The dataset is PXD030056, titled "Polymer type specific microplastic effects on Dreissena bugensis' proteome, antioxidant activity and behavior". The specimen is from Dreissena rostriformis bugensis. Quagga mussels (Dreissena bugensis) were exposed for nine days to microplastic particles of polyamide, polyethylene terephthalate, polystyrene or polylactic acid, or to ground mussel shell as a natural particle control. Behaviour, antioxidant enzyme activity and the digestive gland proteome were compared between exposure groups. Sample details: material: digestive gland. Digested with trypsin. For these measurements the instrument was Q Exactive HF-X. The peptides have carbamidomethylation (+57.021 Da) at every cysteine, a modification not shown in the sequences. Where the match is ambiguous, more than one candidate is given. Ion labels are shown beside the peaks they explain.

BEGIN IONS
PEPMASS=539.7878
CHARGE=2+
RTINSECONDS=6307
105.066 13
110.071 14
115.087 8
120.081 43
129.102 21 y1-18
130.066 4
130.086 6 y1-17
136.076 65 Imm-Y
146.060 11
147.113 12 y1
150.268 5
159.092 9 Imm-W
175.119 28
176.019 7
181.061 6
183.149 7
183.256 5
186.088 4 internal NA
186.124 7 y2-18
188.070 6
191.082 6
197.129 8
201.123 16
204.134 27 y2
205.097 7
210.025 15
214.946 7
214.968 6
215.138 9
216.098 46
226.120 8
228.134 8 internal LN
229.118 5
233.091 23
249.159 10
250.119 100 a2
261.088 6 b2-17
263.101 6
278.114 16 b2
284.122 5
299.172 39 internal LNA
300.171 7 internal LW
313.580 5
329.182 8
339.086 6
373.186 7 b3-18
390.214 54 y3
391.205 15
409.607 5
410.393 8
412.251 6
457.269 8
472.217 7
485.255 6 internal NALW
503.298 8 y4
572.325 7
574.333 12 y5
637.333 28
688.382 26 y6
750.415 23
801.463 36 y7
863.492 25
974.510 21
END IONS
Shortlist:
* NYLNALWGK - secure, 99%
Modifications: none
Formula: C51H75N13O13
Precursor mass error: +0.3 ppm
Intensity explained: 48%
Neutral mass: 1077.561 Da
Order taken from the database: N1-Y2